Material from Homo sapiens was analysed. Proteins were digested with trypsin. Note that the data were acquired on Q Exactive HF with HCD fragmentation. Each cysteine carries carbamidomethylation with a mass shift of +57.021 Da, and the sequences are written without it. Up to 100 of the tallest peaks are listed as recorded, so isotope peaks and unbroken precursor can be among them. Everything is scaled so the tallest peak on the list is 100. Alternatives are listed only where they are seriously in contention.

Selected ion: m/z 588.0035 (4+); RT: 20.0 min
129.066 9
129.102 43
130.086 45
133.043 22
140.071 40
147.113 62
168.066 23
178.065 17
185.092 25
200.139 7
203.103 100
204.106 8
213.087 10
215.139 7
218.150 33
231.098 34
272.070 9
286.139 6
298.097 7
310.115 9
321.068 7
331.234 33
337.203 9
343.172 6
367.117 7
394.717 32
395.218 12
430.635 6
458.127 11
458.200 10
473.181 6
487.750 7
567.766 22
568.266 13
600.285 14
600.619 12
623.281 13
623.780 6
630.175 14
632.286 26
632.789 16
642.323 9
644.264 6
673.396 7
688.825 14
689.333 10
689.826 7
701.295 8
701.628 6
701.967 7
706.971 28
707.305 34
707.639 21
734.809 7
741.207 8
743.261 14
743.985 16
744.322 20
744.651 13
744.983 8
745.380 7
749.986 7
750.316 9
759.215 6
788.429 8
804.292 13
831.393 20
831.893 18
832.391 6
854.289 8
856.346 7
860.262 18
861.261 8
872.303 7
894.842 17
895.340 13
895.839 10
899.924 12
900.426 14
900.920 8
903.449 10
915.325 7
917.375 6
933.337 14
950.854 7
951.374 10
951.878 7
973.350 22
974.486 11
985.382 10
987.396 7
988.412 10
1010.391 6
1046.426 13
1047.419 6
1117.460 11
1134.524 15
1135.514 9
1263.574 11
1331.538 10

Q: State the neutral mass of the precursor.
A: 2347.985 Da, calculated as (m/z − 1.00728) × 4.

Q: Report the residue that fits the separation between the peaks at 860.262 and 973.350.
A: Spacing 113.088 -> leucine or isoleucine (L/I), residue mass 113.084.

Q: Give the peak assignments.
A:
y1: 147.113
y2: 218.150
y3: 331.234
y6: 673.396
y6^2: 337.203
y7: 788.429
y7^2: 394.717
y8: 903.449
y9: 974.486
y9^2: 487.750
y10: 1134.524
y10^2: 567.766
y11: 1263.574
y11^2: 632.286
y12^2: 688.825
y15^2: 831.393
y16^2: 899.924
y16^3: 600.285
y18^3: 706.971
y19^3: 749.986
b2: 231.098
b7: 860.262
b7^2: 430.635
b8: 973.350
y1-H2O: 129.102
y1-NH3: 130.086
y2-H2O: 200.139
y11-H2O^2: 623.281
b2-H2O: 213.087
a2: 203.103
internal-GDL: 286.139
internal-CH: 298.097
internal-HGD: 310.115
internal-CC: 321.068
internal-DRA: 343.172
internal-CCH: 458.127
internal-ADDR: 458.200
imm. C(cam): 133.043
a2 13C: 204.106
y7^2 13C: 395.218
y10^2 13C: 568.266
y16^3 13C: 600.619
y11-H2O^2 13C: 623.780
y11^2 13C: 632.789
y12^2 13C: 689.333
y18^3 13C: 707.305
y18^3 13C2: 707.639
y19^3 13C: 750.316
y15^2 13C: 831.893
y15^2 13C2: 832.391
b7 13C: 861.261
y16^2 13C: 900.426
y16^2 13C2: 900.920

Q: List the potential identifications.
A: TECCHGDLLECADDRADLAK
Certainty: 99%